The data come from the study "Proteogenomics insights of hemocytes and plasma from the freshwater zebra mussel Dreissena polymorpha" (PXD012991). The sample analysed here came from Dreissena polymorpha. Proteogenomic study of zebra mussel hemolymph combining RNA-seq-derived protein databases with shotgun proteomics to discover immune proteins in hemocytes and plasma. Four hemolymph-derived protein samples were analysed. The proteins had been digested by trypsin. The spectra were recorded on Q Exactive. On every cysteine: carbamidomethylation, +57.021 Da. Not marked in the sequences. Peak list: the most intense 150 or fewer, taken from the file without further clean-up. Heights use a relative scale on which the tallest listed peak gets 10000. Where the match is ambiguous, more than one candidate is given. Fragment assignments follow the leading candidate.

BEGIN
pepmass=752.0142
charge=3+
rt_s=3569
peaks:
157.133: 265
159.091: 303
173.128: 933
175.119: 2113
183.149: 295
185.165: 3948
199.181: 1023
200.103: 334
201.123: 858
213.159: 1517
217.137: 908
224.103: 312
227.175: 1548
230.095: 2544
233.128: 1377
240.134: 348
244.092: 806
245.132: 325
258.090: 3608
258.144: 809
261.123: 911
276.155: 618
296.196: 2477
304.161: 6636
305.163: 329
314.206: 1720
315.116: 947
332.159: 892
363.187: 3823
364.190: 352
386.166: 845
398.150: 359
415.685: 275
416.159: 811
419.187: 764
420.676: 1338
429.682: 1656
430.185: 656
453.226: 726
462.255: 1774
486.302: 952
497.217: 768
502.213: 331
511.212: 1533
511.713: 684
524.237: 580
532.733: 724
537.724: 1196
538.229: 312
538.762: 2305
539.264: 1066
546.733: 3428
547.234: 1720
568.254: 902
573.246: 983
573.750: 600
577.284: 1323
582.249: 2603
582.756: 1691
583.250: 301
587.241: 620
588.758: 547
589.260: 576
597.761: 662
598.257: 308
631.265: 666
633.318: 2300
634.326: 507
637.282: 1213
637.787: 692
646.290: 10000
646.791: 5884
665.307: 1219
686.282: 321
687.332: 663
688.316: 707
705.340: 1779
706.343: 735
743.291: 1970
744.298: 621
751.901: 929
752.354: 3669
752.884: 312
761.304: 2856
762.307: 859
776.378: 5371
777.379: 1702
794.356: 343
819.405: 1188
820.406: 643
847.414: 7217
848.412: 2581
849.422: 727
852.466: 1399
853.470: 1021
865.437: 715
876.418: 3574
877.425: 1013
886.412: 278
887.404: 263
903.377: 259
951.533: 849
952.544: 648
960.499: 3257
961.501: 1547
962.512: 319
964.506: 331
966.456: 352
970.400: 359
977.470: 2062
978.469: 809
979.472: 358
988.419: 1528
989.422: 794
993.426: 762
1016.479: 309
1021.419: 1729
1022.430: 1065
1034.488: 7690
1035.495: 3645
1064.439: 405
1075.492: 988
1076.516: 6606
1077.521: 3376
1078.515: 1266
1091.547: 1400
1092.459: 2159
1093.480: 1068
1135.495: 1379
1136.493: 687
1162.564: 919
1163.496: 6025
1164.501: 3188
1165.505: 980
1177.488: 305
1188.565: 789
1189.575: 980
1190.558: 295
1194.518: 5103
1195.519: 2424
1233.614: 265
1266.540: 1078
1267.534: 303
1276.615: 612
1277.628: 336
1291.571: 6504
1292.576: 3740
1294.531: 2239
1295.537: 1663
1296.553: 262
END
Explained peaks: 1034.488 (y(19) 2+) | 847.414 (y(8)) | 1163.496 (b(11)) | 776.378 (y(7)) | 363.187 (y(3)) | 546.733 (b(10) 2+) | 960.499 (y(9)) | 1164.501 (b(11) isotope) | 761.304 (b(7)) | 582.249 (b(11) 2+) | 848.412 (y(8) isotope) | 1294.531 (b(12)) | 1092.459 (b(10)) | 743.291 (b(7)-H2O) | 705.340 (y(6)) | 462.255 (y(4)) | 1021.419 (b(9)) | 547.234 (b(10) 2+ isotope) | 777.379 (y(7) isotope) | 582.756 (b(11) 2+ isotope) | 1295.537 (b(12) isotope) | 429.682 (b(8) 2+) | 961.501 (y(9) isotope) | 511.212 (b(9) 2+) | 1091.547 (y(10)) | 1135.495 (a(11)) | 420.676 (b(8)-H2O 2+) | 577.284 (y(5)) | 537.724 (b(10)-H2O 2+) | 1266.540 (a(12)) | 1022.430 (b(9) isotope) | 573.246 (b(11)-H2O 2+) | 1165.505 (b(11) 2nd isotope) | 332.159 (PYA internal) | 762.307 (b(7) isotope) | 386.166 (AAQD internal) | 258.144 (y(2)-H2O) | 993.426 (a(9)) | 706.343 (y(6) isotope) | 849.422 (y(8) 2nd isotope) | 688.316 (y(6)-NH3) | 1136.493 (a(11) isotope) | 511.713 (b(9) 2+ isotope) | 687.332 (y(6)-H2O) | 430.185 (b(8) 2+ isotope) | 744.298 (b(7)-H2O isotope) | 587.241 (b(5)) | 276.155 (y(2)) | 573.750 (b(11)-H2O 2+ isotope) | 364.190 (y(3) isotope) | 502.213 (b(9)-H2O 2+) | 962.512 (y(9) 2nd isotope) | 538.229 (b(10)-H2O 2+ isotope) | 1267.534 (a(12) isotope) | 1233.614 (y(12))
Proposed sequence: ADRDESSPYAAMLAAQDVSEK
Estimated probability: 99%
Close rivals: none
Formula: C93H148N26O37S
Matched intensity: 41%
Backbone bonds with an ion: 15 of 20
Neutral mass: 2253.021 Da
Likely interfering peptide: IVPCGTGWTLDER (2+, m/z 752.37): 175.119 (y(1)) | 213.159 (b(2)) | 304.161 (y(2)) | 419.187 (y(3)) | 633.318 (y(5)) | 876.418 (y(7)) | 977.470 (y(8)) | 1194.518 (y(10)) | 1291.571 (y(11))